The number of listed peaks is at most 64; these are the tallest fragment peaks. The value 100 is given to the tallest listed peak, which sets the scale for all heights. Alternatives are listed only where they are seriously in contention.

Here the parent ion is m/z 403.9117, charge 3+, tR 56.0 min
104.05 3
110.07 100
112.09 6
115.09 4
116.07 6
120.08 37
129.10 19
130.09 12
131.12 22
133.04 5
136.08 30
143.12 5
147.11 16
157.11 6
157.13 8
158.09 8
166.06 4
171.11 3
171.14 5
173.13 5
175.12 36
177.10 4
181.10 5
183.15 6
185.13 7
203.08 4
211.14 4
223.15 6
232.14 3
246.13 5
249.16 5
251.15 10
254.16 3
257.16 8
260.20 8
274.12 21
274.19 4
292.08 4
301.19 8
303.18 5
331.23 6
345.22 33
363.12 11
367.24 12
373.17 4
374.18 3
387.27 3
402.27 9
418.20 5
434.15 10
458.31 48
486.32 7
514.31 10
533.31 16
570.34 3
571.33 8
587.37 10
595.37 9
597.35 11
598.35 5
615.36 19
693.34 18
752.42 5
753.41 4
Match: RPLFTHLAVR
Certainty: 99%
Mods: none | Formula: C56H92N18O12 | Calculated monoisotopic mass: 1208.7142 Da | Precursor error: -0.8 ppm | Matched intensity: 58% | Bonds covered: 8 of 9 | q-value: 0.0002 | Neutral mass: 1208.713 Da
Fragment ions: y1 at 175.12; y2 at 274.19; y3 at 345.22; y4 at 458.31; y5 at 595.37; b2 at 254.16; b3 at 367.24; b4 at 514.31; b5 at 615.36; b6 at 752.42; y1-H2O at 157.11; y1-NH3 at 158.09; y2-NH3 at 257.16; b5-H2O at 597.35; a4 at 486.32; a5 at 587.37; AV-CO internal at 143.12; LA-CO internal at 157.13; AV internal at 171.11; PL-CO internal at 183.15; LA internal at 185.13; PL internal at 211.14; HL-CO internal at 223.15; HL internal at 251.15; imm(H) at 110.07; imm(R-NH3) at 112.09; imm(F) at 120.08

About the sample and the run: The study covers Homo sapiens and Mus musculus. Experimental condition: strain: Pan02 (pancreatic cancer cell line); material: exosomes from cell culture supernatant; extract: sequential ultracentrifugation, tryptic digest. Proteins were proteolysed with trypsin. The peptide ions were fragmented by HCD.